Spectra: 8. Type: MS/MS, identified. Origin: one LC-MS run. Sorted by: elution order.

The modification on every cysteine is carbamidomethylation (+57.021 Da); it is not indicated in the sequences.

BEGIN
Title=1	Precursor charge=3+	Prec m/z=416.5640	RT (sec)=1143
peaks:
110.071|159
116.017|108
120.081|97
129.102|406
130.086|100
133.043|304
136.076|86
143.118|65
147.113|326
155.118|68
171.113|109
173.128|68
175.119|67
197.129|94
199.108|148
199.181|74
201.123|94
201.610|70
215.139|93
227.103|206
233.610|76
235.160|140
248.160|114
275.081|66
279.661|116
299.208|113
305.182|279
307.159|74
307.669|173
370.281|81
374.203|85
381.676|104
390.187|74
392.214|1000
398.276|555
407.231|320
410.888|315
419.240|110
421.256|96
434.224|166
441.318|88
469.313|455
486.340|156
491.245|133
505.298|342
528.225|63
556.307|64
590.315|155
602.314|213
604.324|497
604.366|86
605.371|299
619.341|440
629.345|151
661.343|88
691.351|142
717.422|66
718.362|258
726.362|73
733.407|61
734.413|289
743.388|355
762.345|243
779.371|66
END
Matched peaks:
- 147.113: y1
- 248.160: y2
- 305.182: y3
- 392.214: y4
- 505.298: y5
- 619.341: y6
- 779.371: y7
- 390.187: y7(2+)
- 299.208: b3
- 398.276: b4
- 469.313: b5
- 235.160: b5(2+)
- 629.345: b6
- 743.388: b7
- 129.102: y1-H2O
- 130.086: y1-NH3
- 374.203: y4-H2O
- 602.314: y6-NH3
- 762.345: y7-NH3
- 381.676: y7-NH3(2+)
- 726.362: b7-NH3
- 370.281: a4
- 441.318: a5
- 410.888: precursor-NH3(3+)
- 143.118: internal VA-CO
- 171.113: internal VA
- 173.128: internal LS-CO
- 201.123: internal LS
- 275.081: internal CN
- 133.043: immonium C(cam)
Proposed sequence: KVAVACNLSGTK
Probability: 99%

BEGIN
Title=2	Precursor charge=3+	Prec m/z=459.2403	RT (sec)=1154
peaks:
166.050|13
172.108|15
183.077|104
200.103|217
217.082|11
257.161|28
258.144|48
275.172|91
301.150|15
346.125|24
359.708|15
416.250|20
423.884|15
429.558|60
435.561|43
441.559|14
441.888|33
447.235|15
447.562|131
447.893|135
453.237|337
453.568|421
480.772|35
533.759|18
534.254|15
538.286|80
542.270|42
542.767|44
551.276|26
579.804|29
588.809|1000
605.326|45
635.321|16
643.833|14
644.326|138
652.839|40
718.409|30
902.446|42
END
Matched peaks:
- 275.172: y2
- 605.326: y5
- 718.409: y6
- 359.708: y6(2+)
- 416.250: y7(2+)
- 480.772: y8(2+)
- 538.286: y9(2+)
- 588.809: y10(2+)
- 652.839: y11(2+)
- 435.561: y11(3+)
- 200.103: b2
- 301.150: b3
- 551.276: b10(2+)
- 257.161: y2-H2O
- 258.144: y2-NH3
- 579.804: y10-H2O(2+)
- 643.833: y11-H2O(2+)
- 644.326: y11-NH3(2+)
- 183.077: b2-NH3
- 542.270: b10-H2O(2+)
- 542.767: b10-NH3(2+)
- 172.108: a2
- 453.237: precursor-H2O(3+)
- 453.568: precursor-NH3(3+)
- 217.082: internal TD
- 346.125: internal TDE
Proposed sequence: AQTDEILSKDQK
Probability: 99%

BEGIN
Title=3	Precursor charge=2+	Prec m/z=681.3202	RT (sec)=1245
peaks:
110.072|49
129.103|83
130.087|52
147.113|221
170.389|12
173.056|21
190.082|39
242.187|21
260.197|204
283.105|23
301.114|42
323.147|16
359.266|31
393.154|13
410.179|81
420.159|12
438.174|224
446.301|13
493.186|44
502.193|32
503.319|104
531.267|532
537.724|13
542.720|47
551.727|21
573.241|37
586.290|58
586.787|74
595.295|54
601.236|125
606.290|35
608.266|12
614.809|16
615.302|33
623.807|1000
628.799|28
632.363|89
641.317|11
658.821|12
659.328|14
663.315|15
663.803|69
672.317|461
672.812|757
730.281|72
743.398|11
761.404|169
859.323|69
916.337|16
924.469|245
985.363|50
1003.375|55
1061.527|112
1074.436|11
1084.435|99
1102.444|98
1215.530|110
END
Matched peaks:
- 147.113: y1
- 260.197: y2
- 359.266: y3
- 446.301: y4
- 503.319: y5
- 632.363: y6
- 761.404: y7
- 924.469: y8
- 1061.527: y9
- 531.267: y9(2+)
- 595.295: y10(2+)
- 623.807: y11(2+)
- 173.056: b2
- 301.114: b3
- 438.174: b4
- 601.236: b5
- 730.281: b6
- 859.323: b7
- 916.337: b8
- 1003.375: b9
- 502.193: b9(2+)
- 1102.444: b10
- 551.727: b10(2+)
- 1215.530: b11
- 608.266: b11(2+)
- 129.103: y1-H2O
- 130.087: y1-NH3
- 242.187: y2-H2O
- 743.398: y7-H2O
- 586.290: y10-H2O(2+)
- 586.787: y10-NH3(2+)
- 283.105: b3-H2O
- 420.159: b4-H2O
- 985.363: b9-H2O
- 493.186: b9-H2O(2+)
- 1084.435: b10-H2O
- 542.720: b10-H2O(2+)
- 410.179: a4
- 573.241: a5
- 672.317: precursor-H2O(2+)
- 672.812: precursor-NH3(2+)
- 323.147: internal GQH
- 110.072: immonium H
Proposed sequence: DGQHYEEGSVIK
Probability: 99%

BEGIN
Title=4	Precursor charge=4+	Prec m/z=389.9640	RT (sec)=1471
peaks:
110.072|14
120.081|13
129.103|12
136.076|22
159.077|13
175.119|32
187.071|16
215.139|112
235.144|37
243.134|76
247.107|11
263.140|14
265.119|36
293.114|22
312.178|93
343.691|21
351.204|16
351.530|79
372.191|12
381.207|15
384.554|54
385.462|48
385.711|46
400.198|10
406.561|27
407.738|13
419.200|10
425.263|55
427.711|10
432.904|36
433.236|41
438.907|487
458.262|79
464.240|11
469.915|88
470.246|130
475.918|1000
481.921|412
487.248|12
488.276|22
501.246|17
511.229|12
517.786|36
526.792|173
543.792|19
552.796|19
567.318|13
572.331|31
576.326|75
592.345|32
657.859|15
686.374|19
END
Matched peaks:
- 175.119: y1
- 312.178: y2
- 425.263: y3
- 572.331: y4
- 686.374: y5
- 343.691: y5(2+)
- 407.738: y6(2+)
- 458.262: y7(2+)
- 526.792: y8(2+)
- 351.530: y8(3+)
- 576.326: y9(2+)
- 384.554: y9(3+)
- 657.859: y10(2+)
- 438.907: y10(3+)
- 481.921: y11(3+)
- 243.134: b2
- 372.191: b6(2+)
- 517.786: y8-H2O(2+)
- 567.318: y9-H2O(2+)
- 215.139: a2
- 385.462: precursor-H2O(4+)
- 385.711: precursor-NH3(4+)
- 235.144: internal YV-CO
- 263.140: internal YV
- 265.119: internal EY-CO
- 293.114: internal EY
- 400.198: internal YVH
- 501.246: internal YVHT
- 110.072: immonium H
- 120.081: immonium F
- 136.076: immonium Y
Proposed sequence: IEYVHTKNFLHR
Probability: 99%

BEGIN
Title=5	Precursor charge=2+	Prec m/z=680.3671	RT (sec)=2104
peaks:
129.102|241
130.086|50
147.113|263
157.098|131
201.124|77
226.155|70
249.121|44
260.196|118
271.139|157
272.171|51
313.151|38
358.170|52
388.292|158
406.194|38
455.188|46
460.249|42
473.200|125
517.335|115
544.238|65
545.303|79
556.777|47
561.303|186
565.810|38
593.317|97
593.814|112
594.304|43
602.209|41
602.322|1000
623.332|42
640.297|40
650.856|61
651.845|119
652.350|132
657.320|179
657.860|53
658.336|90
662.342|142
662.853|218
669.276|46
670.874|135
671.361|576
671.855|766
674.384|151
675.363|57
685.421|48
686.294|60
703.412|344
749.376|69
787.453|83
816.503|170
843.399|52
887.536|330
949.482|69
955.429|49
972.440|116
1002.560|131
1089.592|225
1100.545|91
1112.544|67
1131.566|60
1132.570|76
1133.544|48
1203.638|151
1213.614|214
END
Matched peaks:
- 147.113: y1
- 260.196: y2
- 388.292: y3
- 517.335: y4
- 703.412: y5
- 816.503: y6
- 887.536: y7
- 1002.560: y8
- 1089.592: y9
- 545.303: y9(2+)
- 1203.638: y10
- 602.322: y10(2+)
- 157.098: b2
- 271.139: b3
- 358.170: b4
- 473.200: b5
- 544.238: b6
- 657.320: b7
- 843.399: b8
- 972.440: b9
- 1100.545: b10
- 1213.614: b11
- 130.086: y1-NH3
- 593.317: y10-H2O(2+)
- 593.814: y10-NH3(2+)
- 455.188: b5-H2O
- 640.297: b7-NH3
- 955.429: b9-NH3
- 129.102: a2
- 671.361: precursor-H2O(2+)
- 671.855: precursor-NH3(2+)
Proposed sequence: GVNSDAIWEKIK
Probability: 99%

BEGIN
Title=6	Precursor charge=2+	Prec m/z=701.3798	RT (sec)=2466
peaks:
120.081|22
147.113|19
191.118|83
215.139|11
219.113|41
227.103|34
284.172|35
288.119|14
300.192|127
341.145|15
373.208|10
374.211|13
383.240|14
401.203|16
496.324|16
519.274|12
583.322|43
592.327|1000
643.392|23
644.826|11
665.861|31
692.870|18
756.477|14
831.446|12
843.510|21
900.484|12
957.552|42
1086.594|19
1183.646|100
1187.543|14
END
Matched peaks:
- 147.113: y1
- 284.172: y2
- 383.240: y3
- 496.324: y4
- 643.392: y5
- 756.477: y6
- 843.510: y7
- 957.552: y8
- 1086.594: y9
- 1183.646: y10
- 592.327: y10(2+)
- 665.861: y11(2+)
- 219.113: b2
- 583.322: y10-H2O(2+)
- 191.118: a2
- 692.870: precursor-NH3(2+)
- 227.103: internal PE
- 341.145: internal PEN
- 120.081: immonium F
Proposed sequence: AFPENSLFLVHK
Probability: 99%

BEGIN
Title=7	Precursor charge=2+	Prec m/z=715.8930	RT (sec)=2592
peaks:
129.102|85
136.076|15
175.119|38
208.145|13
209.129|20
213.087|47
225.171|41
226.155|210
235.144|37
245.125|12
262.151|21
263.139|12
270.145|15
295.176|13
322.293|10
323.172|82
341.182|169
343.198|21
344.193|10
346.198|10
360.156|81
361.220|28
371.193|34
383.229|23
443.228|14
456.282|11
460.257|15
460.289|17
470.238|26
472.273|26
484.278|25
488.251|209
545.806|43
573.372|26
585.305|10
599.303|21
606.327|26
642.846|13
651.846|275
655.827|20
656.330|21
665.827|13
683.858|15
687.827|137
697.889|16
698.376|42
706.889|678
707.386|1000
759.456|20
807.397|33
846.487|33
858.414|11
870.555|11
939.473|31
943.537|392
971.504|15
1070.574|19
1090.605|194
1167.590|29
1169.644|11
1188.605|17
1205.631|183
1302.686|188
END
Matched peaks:
- 175.119: y1
- 262.151: y2
- 361.220: y3
- 460.289: y4
- 573.372: y5
- 759.456: y6
- 846.487: y7
- 943.537: y8
- 472.273: y8(2+)
- 1090.605: y9
- 545.806: y9(2+)
- 1205.631: y10
- 1302.686: y11
- 651.846: y11(2+)
- 226.155: b2
- 341.182: b3
- 488.251: b4
- 585.305: b5
- 858.414: b7
- 971.504: b8
- 1070.574: b9
- 1169.644: b10
- 245.125: y2-NH3
- 344.193: y3-NH3
- 1188.605: y10-NH3
- 642.846: y11-H2O(2+)
- 208.145: b2-H2O
- 209.129: b2-NH3
- 323.172: b3-H2O
- 470.238: b4-H2O
- 460.257: a4
- 706.889: precursor-H2O(2+)
- 707.386: precursor-NH3(2+)
- 213.087: internal PD
- 360.156: internal PDF
Proposed sequence: KPDFPSWLVVSR
Probability: 99%

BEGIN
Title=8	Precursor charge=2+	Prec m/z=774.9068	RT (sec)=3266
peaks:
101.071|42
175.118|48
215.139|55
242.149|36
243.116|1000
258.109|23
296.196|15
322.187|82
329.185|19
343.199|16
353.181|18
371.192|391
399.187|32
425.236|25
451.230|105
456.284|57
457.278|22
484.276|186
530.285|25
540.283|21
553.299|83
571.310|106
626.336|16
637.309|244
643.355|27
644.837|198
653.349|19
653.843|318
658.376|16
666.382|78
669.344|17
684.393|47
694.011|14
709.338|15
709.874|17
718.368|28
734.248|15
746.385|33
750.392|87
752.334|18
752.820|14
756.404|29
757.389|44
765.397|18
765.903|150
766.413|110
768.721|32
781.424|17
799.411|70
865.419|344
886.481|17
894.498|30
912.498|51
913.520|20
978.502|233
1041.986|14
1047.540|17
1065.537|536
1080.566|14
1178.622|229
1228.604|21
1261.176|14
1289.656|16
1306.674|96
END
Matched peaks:
- 175.118: y1
- 322.187: y2
- 451.230: y3
- 637.309: y4
- 750.392: y5
- 865.419: y6
- 978.502: y7
- 1065.537: y8
- 1178.622: y9
- 1306.674: y10
- 653.843: y10(2+)
- 718.368: y11(2+)
- 371.192: b3
- 484.276: b4
- 571.310: b5
- 684.393: b6
- 912.498: b8
- 1289.656: y10-NH3
- 644.837: y10-H2O(2+)
- 353.181: b3-H2O
- 553.299: b5-H2O
- 666.382: b6-H2O
- 894.498: b8-H2O
- 1080.566: b9-H2O
- 215.139: a2
- 343.199: a3
- 456.284: a4
- 765.903: precursor-H2O(2+)
- 242.149: internal QL
- 258.109: internal EQ
- 101.071: immonium Q
Proposed sequence: LEQLSIDIWEFR
Probability: 99%

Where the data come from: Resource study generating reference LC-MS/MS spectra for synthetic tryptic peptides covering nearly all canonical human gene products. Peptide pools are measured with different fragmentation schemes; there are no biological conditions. Experimental condition: run type: standard. Fragment ions were generated by HCD. The sample consists of synthetic peptides.